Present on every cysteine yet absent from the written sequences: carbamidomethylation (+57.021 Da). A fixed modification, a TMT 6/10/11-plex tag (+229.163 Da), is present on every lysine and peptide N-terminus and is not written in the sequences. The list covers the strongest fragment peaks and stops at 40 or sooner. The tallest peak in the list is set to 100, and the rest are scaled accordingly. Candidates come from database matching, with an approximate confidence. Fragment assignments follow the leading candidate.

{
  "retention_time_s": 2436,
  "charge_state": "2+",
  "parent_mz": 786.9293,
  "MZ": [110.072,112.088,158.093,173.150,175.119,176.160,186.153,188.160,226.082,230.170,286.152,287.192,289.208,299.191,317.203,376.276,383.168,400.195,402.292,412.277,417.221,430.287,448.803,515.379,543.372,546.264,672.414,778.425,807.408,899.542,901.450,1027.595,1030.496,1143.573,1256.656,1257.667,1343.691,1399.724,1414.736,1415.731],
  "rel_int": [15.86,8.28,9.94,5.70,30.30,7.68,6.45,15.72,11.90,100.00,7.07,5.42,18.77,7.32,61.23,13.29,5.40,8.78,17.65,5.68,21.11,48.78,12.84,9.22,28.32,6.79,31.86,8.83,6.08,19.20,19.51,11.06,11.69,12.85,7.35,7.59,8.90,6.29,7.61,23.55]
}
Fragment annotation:
| m/z | ion |
|---|---|
| 230.17 | tag ion |
| 317.20 | b1 |
| 430.29 | b2 |
| 672.41 | b4 |
| 175.12 | y1 |
| 543.37 | b3 |
| 417.22 | y3 |
| 901.45 | y7 |
| 899.54 | b6 |
| 289.21 | a1 |
| 402.29 | a2 |
| 1143.57 | y9 |
| 1030.50 | y8 |
| 1027.60 | b7 |
| 158.09 | y1-17 |
| 515.38 | a3 |
| 778.43 | prec-17^2 |
| 400.20 | y3-17 |
| 112.09 | imm R-17 |
| 1257.67 | y10 iso1 |
| 1256.66 | y10 |
| 286.15 | y2-17 |
| 546.26 | y4 |
| 412.28 | b2-18 |
ID: SLIENLQENQR
Certainty: 99%
Also possible: none
Elemental formula: C63[13C]4H114N19[15N]O23
Calculated mass: 1571.8470 Da
Precursor mass error: -1.9 ppm
Bonds covered: 8 of 10
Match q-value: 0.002
Protein match: Pericentrin (Pcnt, P48725)
Precursor neutral mass: 1571.844 Da
Stretches of unproven order: N5-L6, N9-Q10

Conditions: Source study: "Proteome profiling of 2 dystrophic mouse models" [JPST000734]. Sample: Mus musculus. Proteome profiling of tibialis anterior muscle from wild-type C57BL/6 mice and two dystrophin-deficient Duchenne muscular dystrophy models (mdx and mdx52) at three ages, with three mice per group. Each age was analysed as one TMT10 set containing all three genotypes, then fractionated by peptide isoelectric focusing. The sample: strain: C57BL/6 background; material: tibialis anterior muscle; health: mixed: healthy and Duchenne muscular dystrophy models; time: 16 weeks of age; multiplexed genotypes: wild type, mdx, mdx52 (3 mice each); fraction: IEF fraction 50. Enzyme used for proteolysis: trypsin. The peptide ions were fragmented by HCD; the mass spectrometer was Q Exactive.